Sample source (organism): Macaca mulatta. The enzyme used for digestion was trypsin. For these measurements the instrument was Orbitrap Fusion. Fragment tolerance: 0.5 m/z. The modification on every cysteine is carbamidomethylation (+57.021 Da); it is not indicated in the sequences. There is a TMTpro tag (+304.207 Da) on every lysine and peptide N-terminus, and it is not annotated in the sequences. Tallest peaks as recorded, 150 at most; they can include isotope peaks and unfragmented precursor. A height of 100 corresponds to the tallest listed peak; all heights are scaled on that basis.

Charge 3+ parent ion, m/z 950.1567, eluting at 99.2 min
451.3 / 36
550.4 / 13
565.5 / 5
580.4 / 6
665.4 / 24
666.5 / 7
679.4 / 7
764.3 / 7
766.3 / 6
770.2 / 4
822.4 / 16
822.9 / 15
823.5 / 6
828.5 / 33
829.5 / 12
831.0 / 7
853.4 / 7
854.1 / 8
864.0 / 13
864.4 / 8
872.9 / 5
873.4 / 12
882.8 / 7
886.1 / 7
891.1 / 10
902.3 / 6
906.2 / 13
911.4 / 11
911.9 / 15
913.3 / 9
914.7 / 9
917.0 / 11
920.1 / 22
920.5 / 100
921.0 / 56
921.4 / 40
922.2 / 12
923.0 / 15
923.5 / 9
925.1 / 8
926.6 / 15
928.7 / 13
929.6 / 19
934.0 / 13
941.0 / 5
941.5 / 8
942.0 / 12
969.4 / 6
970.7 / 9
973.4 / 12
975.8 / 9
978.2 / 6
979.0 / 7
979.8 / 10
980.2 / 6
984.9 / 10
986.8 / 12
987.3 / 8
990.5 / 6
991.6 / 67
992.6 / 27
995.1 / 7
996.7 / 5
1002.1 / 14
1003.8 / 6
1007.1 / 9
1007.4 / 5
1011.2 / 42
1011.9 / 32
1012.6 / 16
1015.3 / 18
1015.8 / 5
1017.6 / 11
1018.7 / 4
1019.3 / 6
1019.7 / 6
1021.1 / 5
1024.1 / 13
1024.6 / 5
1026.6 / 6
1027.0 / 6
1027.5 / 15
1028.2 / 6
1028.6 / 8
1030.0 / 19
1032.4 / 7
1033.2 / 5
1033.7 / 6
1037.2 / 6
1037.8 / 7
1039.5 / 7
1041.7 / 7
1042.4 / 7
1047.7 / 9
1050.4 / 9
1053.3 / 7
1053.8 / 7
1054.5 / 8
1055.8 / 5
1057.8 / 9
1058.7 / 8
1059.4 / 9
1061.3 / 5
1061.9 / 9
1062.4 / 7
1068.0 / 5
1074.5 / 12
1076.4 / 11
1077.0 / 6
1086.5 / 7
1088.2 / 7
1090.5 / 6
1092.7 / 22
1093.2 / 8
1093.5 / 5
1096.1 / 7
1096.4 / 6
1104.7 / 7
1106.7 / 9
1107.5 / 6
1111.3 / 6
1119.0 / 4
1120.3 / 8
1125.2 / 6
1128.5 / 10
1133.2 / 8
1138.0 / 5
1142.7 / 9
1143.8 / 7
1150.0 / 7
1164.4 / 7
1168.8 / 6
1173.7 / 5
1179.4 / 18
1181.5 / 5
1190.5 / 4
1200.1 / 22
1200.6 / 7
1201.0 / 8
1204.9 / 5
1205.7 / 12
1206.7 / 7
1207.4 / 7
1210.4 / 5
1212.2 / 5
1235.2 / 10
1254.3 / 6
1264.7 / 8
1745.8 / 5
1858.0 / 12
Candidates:
1. CTISSSSPCM(ox)VITIYYDVK [99%]
Modifications: oxidation on M10
Mass error: +4.5 ppm
Neutral mass: 2847.448 Da
Residues whose order the peaks leave open: C1-I3, P8-I12
Explained peaks: 451.3 y1, 550.4 y2, 665.4 y3, 666.5 y3+i, 679.4 b3, 822.4 b12^2, 828.5 y4, 829.5 y4+i, 853.4 b5, 854.1 y11-H2O^2, 864.0 b13-H2O^2, 873.4 b13^2, 911.9 y12^2, 920.5 b14-H2O^2, 929.6 b14^2, 991.6 y5, 992.6 y5+i, 1002.1 b15-H2O^2, 1011.2 b15^2, 1027.5 b7, 1092.7 b16^2, 1104.7 y6, 1150.0 b17^2, 1205.7 y7, 1206.7 y7+i, 1858.0 b14